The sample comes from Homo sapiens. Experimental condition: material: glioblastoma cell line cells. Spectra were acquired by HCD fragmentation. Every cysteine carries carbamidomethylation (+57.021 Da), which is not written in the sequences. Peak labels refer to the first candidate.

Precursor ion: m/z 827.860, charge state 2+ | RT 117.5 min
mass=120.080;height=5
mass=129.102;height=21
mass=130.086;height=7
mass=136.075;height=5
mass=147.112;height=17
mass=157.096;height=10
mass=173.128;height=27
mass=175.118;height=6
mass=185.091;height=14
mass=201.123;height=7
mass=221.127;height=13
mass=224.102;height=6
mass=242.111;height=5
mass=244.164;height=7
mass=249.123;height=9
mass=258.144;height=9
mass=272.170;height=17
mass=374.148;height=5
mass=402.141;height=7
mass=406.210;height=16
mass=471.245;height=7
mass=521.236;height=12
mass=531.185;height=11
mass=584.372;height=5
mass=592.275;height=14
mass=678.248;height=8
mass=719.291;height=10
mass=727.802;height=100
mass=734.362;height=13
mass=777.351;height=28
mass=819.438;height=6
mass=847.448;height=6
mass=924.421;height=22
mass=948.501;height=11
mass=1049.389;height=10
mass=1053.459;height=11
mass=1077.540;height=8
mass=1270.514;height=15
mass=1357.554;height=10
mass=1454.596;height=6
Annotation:
  147.112 y1 +K
  406.210 y3 +MQ
  521.236 y4 +D
  592.275 y5 +A
  777.351 y7 +GQ
  924.421 y8 +F
  1053.459 y9 +E
  1270.514 y11 +GC
  1357.554 y12 +S
  1454.596 y13 +P
  727.802 y13^2+
  201.123 b2 +SL
  129.102 y1-18
  130.086 y1-17
  258.144 y2-17
  719.291 y13-17^2+
  173.128 a2
  157.096 internal PS-28
  185.091 internal PS
  224.102 internal PSG-18
  242.111 internal PSG
  402.141 internal PSGC
  531.185 internal PSGCE
  678.248 internal PSGCEF
  120.080 imm F
Suggested sequence: SLPSGCEFGQADMQK - 99%
Modified residues: only the fixed ones
Formula: C68H107N19O25S2
Explained intensity: 76%
Backbone bonds with an ion: 10 of 14
Protein's organism: Homo sapiens
Observed mass: 1653.705 Da